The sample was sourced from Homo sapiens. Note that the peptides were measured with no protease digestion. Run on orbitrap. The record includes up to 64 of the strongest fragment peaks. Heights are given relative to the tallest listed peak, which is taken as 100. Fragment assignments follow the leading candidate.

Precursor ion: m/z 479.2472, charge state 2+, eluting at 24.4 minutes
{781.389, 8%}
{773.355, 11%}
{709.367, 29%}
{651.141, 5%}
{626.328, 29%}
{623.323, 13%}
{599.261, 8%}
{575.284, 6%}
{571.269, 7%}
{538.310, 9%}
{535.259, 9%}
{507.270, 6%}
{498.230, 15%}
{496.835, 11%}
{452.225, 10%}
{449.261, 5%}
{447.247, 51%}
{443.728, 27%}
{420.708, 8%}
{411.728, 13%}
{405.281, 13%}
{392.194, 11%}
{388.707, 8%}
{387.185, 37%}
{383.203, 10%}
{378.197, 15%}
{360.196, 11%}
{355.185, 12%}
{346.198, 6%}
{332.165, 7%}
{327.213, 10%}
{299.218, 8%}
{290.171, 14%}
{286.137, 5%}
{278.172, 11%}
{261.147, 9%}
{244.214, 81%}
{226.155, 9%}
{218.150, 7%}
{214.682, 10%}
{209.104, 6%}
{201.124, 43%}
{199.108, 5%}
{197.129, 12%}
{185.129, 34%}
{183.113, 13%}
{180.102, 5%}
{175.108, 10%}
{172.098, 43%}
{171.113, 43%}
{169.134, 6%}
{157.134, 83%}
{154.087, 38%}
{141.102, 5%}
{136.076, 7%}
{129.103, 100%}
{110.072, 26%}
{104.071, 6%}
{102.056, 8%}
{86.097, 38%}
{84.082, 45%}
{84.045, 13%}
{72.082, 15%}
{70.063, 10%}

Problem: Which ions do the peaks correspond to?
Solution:
ion	m/z
y_2	175.108
y_4	383.203
y_5	498.230
y_6	626.328
y_7	773.355
y_7(2+)	387.185
y_8(2+)	443.728
b_2	185.129
b_3	332.165
b_5	575.284
b_7(2+)	392.194
b_8(2+)	420.708
y_7-CH4SO	709.367
y_7-CH4SO(2+)	355.185
y_8-CH4SO(2+)	411.728
a_2	157.134
prec-CH4SO(2+)	447.247
int(KDAH)	452.225
imm(V)	72.082
imm(K-NH3)	84.082
imm(L/I)	86.097
imm(H)	110.072

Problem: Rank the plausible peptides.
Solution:
* ALM(+15.99)KDAHGV | 99%

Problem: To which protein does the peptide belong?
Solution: Intraflagellar transport protein 22 homolog (IFT22, Q9H7X7), residues 76 to 84.